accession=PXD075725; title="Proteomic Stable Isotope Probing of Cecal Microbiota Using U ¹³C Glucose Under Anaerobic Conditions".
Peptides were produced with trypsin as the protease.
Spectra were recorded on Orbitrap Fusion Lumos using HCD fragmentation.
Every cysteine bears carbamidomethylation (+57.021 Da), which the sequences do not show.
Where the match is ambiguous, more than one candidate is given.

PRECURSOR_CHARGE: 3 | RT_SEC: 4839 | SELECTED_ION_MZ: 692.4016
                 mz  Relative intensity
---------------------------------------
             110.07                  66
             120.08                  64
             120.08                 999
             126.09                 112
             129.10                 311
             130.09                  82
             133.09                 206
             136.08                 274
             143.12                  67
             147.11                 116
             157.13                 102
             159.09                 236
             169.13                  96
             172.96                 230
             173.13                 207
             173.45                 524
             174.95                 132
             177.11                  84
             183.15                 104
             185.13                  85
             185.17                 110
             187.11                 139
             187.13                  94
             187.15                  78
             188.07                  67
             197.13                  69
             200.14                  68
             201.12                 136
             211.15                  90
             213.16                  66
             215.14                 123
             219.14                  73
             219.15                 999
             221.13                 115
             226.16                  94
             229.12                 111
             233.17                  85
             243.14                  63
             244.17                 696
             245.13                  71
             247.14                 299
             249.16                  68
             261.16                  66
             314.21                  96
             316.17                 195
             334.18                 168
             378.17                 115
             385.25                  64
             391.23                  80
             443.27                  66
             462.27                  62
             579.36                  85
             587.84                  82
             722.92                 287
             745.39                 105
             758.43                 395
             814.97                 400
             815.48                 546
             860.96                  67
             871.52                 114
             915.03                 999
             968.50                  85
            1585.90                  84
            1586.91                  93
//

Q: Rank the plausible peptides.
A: {"FVSILAGLDTIRDVIAFPK": "99%"}

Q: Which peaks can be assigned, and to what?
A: {"y1 +K": 147.11, "y2 +P": 244.17, "y3 +F": 391.23, "y4 +A": 462.27, "y13^2+": 722.92, "y14^2+ +A": 758.43, "y15^2+ +L": 814.97, "y16^2+ +I": 871.52, "y17^2+ +S": 915.03, "b2 +FV": 247.14, "b3 +S": 334.18, "y1-18": 129.10, "y1-17": 130.09, "y2-18": 226.16, "b3-18": 316.17, "a2": 219.15, "internal-LA-28": 157.13, "internal-SI-28": 173.13, "internal-LA": 185.13, "internal-VI-28": 185.17, "internal-VS": 187.11, "internal-TI-28": 187.15, "internal-TI-18": 197.13, "internal-SI": 201.12, "internal-VI": 213.16, "internal-TI": 215.14, "internal-LD": 229.12, "internal-FP": 245.13, "internal-SIL": 314.21, "internal-SILA": 385.25, "imm F": 120.08, "y15^2+ M+1": 815.48}